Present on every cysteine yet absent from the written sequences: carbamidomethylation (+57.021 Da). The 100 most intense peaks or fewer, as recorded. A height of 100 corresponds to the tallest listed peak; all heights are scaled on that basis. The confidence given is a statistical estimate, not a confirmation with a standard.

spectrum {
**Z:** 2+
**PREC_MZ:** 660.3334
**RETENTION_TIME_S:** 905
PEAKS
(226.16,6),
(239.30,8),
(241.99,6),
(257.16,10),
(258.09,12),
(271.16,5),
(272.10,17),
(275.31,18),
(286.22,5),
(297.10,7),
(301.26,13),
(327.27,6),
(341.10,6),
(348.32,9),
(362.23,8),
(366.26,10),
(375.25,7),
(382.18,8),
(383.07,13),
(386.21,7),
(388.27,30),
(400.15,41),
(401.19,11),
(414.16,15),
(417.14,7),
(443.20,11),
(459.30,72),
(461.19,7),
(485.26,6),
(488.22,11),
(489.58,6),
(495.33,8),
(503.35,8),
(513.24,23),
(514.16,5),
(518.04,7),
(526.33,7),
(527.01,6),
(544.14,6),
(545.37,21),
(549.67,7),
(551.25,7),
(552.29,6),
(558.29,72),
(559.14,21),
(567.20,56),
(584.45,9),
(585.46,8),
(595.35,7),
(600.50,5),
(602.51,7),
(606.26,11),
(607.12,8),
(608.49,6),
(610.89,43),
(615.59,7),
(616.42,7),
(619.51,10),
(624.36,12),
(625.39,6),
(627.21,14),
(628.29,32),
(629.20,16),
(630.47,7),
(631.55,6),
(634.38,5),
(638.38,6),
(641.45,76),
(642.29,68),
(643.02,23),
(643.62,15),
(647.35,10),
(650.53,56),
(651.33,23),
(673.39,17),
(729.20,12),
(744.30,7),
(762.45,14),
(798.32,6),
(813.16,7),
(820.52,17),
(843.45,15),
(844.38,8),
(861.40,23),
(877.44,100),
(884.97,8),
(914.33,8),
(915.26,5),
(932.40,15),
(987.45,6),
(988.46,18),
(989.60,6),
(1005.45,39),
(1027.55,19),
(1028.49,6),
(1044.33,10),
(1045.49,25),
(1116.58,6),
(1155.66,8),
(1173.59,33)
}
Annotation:
- 275.31: y2
- 388.27: y3
- 459.30: y4
- 558.29: y5
- 673.39: y6
- 820.52: y7
- 877.44: y8
- 1005.45: y9
- 503.35: y9(2+)
- 567.20: y10(2+)
- 610.89: y11(2+)
- 443.20: b4
- 647.35: b6
- 762.45: b7
- 861.40: b8
- 932.40: b9
- 1045.49: b10
- 1173.59: b11
- 257.16: y2-H2O
- 987.45: y9-H2O
- 988.46: y9-NH3
- 1116.58: y10-NH3
- 297.10: b3-H2O
- 744.30: b7-H2O
- 843.45: b8-H2O
- 914.33: b9-H2O
- 1027.55: b10-H2O
- 559.14: y5+i
- 915.26: b9-H2O+i
- 989.60: y9-NH3+i
Proposed sequence: VSQQGM(ox)DVALQK (0.99)
PTMs: oxidation on M6; Molecular formula: C54H94N16O20S; Monoisotopic mass: 1318.6551 Da; Error: -2.2 ppm; Protein: Glutamate receptor ionotropic, delta-2 (Grid2, Q61625); Species: Mus musculus; Neutral mass: 1318.652 Da; Order not fixed by the main ion series: none

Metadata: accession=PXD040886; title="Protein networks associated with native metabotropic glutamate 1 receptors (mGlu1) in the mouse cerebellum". The material is from Mus musculus. Experimental condition: material: cerebellum; treatment: immunoprecipitation with anti-mGlu1α antibody. Digest: trypsin. Instrument: LTQ Orbitrap, CID. Low-resolution MS/MS; allow 0.5 m/z on fragment masses.